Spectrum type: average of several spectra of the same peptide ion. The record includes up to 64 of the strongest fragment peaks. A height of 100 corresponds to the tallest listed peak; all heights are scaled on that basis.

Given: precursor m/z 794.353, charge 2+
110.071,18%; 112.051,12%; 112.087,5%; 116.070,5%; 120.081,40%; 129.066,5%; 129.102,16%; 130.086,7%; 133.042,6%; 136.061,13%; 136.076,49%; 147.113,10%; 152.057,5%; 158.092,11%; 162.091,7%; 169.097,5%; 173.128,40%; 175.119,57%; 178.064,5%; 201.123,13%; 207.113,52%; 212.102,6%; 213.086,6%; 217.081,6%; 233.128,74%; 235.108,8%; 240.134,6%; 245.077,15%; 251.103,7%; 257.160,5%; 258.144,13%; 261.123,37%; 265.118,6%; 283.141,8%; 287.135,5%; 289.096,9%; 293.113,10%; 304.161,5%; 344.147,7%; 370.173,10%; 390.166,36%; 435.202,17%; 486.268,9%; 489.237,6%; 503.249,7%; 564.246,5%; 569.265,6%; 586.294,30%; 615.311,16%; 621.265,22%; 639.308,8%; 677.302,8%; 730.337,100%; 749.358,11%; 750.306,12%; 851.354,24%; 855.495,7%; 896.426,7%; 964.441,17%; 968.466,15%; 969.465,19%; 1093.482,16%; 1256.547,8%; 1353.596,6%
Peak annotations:
120.081 → immonium F
129.102 → y1-H2O
130.086 → y1-NH3
133.042 → immonium C(cam)
136.076 → immonium Y
147.113 → y1
207.113 → a2
235.108 → b2
257.160 → y2-H2O
258.144 → y2-NH3
390.166 → internal PYE
435.202 → y3
503.249 → internal PYEL
564.246 → y4
621.265 → y5
677.302 → y11++
750.306 → y6
851.354 → y7
964.441 → y8
1093.482 → y9
1256.547 → y10
1353.596 → y11
Match: SFPYELTEGEC[+57.0215]QK - near certain
Modified residues: carbamidomethylation on C11
Elemental formula: C69H102N16O25S
Monoisotopic mass: 1586.6923 Da
Intensity explained: 37%
Backbone bonds with an ion: 10 of 12
Protein's organism: Escherichia coli

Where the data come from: The sample analysed here came from Escherichia coli. Which fragmentation method? HCD.